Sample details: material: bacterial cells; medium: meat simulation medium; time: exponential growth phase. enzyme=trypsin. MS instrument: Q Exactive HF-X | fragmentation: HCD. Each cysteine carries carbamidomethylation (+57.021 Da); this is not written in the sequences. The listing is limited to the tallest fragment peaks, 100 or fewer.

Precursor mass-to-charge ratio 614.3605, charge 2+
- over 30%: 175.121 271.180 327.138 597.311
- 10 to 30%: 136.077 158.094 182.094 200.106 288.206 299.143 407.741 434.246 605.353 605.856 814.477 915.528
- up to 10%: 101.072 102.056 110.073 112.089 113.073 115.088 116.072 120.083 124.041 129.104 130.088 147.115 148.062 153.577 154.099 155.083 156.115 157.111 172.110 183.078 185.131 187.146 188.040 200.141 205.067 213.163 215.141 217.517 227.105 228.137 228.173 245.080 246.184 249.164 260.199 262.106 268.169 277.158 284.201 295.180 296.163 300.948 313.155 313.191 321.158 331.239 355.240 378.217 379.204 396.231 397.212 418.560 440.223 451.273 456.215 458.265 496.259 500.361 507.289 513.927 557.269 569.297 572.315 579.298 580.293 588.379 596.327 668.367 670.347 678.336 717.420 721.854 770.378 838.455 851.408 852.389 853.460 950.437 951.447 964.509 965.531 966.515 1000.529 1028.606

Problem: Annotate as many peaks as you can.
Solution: 147.115 is y1 +K; 246.184 is y2 +V; 588.379 is y6; 717.420 is y7 +E; 814.477 is y8 +P; 407.741 is y8 2+; 915.528 is y9 +T; 458.265 is y9 2+; 1028.606 is y10 +I; 200.106 is b2 +QA; 313.191 is b3 +I; 129.104 is y1-H2O; 130.088 is y1-NH3; 228.173 is y2-H2O; 182.094 is b2-H2O; 183.078 is b2-NH3; 295.180 is b3-H2O; 296.163 is b3-NH3; 396.231 is b4-H2O; 397.212 is b4-NH3; 101.072 is a1; 172.110 is a2; 605.353 is prec-H2O 2+; 284.201 is int. AIV; 355.240 is int. AAIV; 456.215 is int. PESAA; 569.297 is int. PESAAI; 102.056 is imm E; 605.856 is prec-H2O 2+ isotope

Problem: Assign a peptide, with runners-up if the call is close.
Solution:
#1 QAITPESAAIVK (confidence 99%)

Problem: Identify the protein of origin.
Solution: Penicillin-binding transpeptidase domain-containing protein (RAK27_00965, A0AAW9JLF4, Carnobacterium maltaromaticum), residues 579 to 590.

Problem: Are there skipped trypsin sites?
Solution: The peptide contains none.

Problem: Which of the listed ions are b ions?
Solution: b2 and b3.